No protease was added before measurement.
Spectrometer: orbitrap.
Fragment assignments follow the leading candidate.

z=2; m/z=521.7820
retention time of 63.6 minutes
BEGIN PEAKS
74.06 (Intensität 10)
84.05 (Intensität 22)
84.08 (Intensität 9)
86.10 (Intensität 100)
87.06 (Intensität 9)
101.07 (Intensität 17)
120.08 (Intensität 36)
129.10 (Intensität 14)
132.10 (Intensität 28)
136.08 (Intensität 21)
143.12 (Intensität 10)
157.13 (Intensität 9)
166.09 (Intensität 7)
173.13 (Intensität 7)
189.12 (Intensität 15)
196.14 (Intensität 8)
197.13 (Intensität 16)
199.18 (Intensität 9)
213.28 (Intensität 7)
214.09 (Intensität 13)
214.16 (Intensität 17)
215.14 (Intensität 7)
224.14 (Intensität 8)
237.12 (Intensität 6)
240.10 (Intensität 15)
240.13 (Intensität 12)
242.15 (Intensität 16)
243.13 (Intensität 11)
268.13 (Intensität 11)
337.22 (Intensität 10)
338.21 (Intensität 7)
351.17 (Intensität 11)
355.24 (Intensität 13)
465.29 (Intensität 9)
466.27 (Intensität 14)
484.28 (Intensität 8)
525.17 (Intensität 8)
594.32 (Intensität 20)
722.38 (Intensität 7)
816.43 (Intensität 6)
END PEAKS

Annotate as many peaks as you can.
132.10: y1
189.12: y2
242.15: b2
355.24: b3
484.28: b4
224.14: b2-H2O
337.22: b3-H2O
338.21: b3-NH3
466.27: b4-H2O
594.32: b5-H2O
722.38: b6-H2O
101.07: a1
214.16: a2
215.14: internal LE-CO
243.13: internal LE
84.05: imm. E-H2O
86.10: imm. L/I
87.06: imm. N

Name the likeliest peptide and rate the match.
QLLEQQNGL
Confidence in the match: confident, 99%

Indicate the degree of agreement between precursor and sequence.
The calculated m/z equals 521.7800; accordingly, the error equals +3.8 ppm.

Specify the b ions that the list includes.
b2, b3 and b4.